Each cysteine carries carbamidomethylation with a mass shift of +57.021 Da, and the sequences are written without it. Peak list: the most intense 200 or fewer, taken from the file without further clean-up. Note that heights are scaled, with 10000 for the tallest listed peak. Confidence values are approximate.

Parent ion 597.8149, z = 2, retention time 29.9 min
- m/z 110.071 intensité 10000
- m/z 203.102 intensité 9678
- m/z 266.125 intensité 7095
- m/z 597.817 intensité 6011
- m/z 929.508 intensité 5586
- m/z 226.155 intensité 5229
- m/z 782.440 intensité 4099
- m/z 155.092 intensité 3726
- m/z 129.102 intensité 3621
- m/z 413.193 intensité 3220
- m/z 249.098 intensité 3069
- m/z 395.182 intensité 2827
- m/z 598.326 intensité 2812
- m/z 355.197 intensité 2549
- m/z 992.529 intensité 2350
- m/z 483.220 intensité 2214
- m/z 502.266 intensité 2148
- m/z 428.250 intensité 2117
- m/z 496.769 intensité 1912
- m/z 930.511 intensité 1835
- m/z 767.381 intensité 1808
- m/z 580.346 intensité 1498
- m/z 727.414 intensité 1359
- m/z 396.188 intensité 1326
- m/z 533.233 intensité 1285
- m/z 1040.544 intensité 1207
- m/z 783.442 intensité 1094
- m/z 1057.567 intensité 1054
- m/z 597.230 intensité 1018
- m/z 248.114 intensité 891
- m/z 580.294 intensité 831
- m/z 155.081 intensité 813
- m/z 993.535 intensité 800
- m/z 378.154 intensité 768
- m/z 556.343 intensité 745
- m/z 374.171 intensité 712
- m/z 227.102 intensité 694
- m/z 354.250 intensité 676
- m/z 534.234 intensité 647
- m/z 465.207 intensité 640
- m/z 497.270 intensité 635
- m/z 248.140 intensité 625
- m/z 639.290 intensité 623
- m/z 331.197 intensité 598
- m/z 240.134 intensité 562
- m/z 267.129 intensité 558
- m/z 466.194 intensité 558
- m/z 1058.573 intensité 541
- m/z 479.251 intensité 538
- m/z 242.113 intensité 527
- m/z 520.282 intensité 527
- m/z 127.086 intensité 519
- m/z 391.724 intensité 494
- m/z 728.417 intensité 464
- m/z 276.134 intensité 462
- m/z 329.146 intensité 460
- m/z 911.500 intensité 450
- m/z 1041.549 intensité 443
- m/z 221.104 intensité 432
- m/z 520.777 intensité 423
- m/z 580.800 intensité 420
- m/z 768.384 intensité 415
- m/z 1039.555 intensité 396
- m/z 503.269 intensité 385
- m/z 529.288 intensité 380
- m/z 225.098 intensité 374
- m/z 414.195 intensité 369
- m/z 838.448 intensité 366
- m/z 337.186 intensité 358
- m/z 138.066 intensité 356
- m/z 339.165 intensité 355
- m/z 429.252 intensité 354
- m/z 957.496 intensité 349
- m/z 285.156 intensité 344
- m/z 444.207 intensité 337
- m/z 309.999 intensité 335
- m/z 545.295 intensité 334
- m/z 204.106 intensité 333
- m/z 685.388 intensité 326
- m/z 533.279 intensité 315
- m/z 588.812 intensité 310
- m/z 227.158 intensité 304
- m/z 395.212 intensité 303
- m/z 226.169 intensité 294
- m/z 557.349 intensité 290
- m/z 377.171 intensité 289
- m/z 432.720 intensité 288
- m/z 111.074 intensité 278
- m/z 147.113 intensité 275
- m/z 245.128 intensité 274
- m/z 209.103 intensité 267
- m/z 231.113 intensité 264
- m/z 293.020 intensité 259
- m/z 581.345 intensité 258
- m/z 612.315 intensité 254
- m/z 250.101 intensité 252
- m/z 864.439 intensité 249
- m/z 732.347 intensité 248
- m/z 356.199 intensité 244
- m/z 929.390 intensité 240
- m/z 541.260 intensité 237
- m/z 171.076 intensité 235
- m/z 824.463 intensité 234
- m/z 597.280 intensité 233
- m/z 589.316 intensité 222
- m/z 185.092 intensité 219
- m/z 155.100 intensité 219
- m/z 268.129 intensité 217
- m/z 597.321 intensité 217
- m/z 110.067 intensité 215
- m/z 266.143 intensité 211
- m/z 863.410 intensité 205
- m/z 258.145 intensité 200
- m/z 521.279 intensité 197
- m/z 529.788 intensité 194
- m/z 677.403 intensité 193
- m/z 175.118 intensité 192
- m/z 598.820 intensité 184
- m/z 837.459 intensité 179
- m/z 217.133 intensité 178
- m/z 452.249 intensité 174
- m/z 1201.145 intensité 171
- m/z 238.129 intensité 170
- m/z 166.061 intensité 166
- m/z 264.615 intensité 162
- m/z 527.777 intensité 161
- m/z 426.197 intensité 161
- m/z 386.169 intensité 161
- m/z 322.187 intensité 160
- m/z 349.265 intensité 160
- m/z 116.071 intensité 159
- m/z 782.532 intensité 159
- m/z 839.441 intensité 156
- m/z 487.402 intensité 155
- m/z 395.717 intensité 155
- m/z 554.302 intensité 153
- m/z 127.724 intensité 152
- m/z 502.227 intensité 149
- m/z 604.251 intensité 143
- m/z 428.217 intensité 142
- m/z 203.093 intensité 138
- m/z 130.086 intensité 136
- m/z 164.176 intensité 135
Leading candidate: HQFPEKPKPS
Match probability: 99%
Chemical formula: C55H83N15O15; Precursor mass error: -3.4 ppm; Bond coverage: 9 of 9; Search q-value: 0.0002; Precursor neutral mass: 1193.615 Da; Peptide ends: one end was not made by the enzyme; Stretches of unproven order: none
Ion assignments: y2 (203.102), y3 (331.197), y4 (428.250), y5 (556.343), y6 (685.388), y7 (782.440), y7++ (391.724), y8 (929.508), y9 (1057.567), y9++ (529.288), b2 (266.125), b3 (413.193), b5 (639.290), b6 (767.381), b7 (864.439), b7++ (432.720), b8 (992.529), b8++ (496.769), b9++ (545.295), y2-H2O (185.092), y8-H2O (911.500), y9-H2O (1039.555), y9-NH3 (1040.544), y9-H2O++ (520.282), y9-NH3++ (520.777), b2-H2O (248.114), b2-NH3 (249.098), b3-H2O (395.182), a2 (238.129), parent-H2O++ (588.812), parent++ (597.817), internal-FP-CO (217.133), internal-KP (226.155), internal-PE (227.102), internal-EK-H2O (240.134), internal-FP (245.128), internal-QF-CO (248.140), internal-EK (258.145), internal-QF (276.134), internal-PEK-H2O (337.186), internal-KPK (354.250), internal-PEK (355.197), internal-FPE (374.171), internal-PEKP (452.249), internal-QFPE (502.227), internal-FPEK (502.266), internal-PEKPK (580.346), H immonium (110.071), H immonium M+1 (111.074), y2 M+1 (204.106), internal-KP M+1 (227.158), b2-NH3 M+1 (250.101), b2 M+1 (267.129), b2 M+2 (268.129), internal-PEK M+1 (356.199), b3-H2O M+1 (396.188), b3 M+1 (414.195), y4 M+1 (429.252), b8++ M+1 (497.270), internal-FPEK M+1 (503.269), y9-NH3++ M+1 (521.279), y9++ M+1 (529.788), y5 M+1 (557.349), internal-PEKPK M+1 (581.345), parent-H2O++ M+1 (589.316), b6 M+1 (768.384), y7 M+1 (783.442), y8 M+1 (930.511), b8 M+1 (993.535), y9-NH3 M+1 (1041.549), y9 M+1 (1058.573)

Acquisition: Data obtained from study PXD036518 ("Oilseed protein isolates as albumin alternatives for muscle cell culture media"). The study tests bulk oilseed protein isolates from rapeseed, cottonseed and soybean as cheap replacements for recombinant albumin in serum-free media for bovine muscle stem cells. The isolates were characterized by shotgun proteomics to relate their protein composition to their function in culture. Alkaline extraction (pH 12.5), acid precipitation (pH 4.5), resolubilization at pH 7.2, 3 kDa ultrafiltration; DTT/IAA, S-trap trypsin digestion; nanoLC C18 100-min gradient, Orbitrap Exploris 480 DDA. Sample details: organism: Brassica napus; material: rapeseed protein isolate; extract: alkaline extraction, acid precipitation, soluble at pH 7.2, ultrafiltration 3 kDa. The protease here was trypsin. Measured on Orbitrap Exploris 480 (HCD).